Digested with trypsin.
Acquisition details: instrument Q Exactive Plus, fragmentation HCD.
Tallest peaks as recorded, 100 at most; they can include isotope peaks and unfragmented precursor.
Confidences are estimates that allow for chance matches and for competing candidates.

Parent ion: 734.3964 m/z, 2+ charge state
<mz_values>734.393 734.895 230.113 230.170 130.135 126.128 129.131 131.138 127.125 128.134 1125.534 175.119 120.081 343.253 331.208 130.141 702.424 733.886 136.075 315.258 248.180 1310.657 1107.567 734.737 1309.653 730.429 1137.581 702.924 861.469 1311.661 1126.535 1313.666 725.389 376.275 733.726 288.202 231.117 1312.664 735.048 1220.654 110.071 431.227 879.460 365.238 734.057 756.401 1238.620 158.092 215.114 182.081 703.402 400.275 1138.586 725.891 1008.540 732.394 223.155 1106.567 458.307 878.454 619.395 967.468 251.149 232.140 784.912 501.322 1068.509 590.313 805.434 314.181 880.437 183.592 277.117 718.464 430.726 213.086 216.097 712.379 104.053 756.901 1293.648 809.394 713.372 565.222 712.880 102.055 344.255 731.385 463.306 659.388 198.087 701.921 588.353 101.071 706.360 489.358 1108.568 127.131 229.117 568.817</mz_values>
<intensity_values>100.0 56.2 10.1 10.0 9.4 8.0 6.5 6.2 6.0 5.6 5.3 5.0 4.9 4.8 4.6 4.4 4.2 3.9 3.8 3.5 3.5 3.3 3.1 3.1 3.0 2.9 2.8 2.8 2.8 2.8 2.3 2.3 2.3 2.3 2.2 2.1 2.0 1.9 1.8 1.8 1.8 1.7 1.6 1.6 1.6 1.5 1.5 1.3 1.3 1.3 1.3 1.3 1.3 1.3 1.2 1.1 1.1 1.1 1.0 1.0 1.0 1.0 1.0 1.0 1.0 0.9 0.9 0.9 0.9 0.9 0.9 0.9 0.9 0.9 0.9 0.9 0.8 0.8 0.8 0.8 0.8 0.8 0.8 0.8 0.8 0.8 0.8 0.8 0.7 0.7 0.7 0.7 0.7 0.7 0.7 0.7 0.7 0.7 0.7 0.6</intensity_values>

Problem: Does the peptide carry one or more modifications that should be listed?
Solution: Yes. The peptide carries the following: a TMT 6/10/11-plex tag on the N-terminus.

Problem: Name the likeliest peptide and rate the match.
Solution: (tmt)-IGTSAAMFEVGR (99%)

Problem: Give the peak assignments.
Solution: y1 = 175.119 | y2 = 232.140 | y3 = 331.208 | y7 = 809.394 | y8 = 880.437 | y9 = 967.468 | y10 = 1068.509 | y11 = 1125.534 | b1 = 343.253 | b2 = 400.275 | b3 = 501.322 | b4 = 588.353 | b5 = 659.388 | b6 = 730.429 | b7 = 861.469 | b8 = 1008.540 | b9 = 1137.581 | y1-17 = 158.092 | y2-17 = 215.114 | y3-17 = 314.181 | a1 = 315.258 | precursor-18^2 = 725.389 | precursor^2 = 734.393 | int(SAA) = 230.113 | Imm-E = 102.055 | Imm-M = 104.053 | Imm-F = 120.081 | cleaved tag = 230.170 | tag reporter = 126.128 | tag reporter = 127.125 | tag reporter = 127.131 | tag reporter = 128.134 | tag reporter = 129.131 | tag reporter = 130.135 | tag reporter = 130.141 | tag reporter = 131.138 | int(SAA)+i = 231.117 | b1+i = 344.255 | precursor-18^2+i = 725.891 | precursor^2+i = 734.895 | y11+i = 1126.535 | b9+i = 1138.586

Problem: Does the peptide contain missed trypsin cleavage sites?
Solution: Missed sites: 0.

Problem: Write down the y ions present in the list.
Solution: y1, y2, y3, y7, y8, y9, y10 and y11.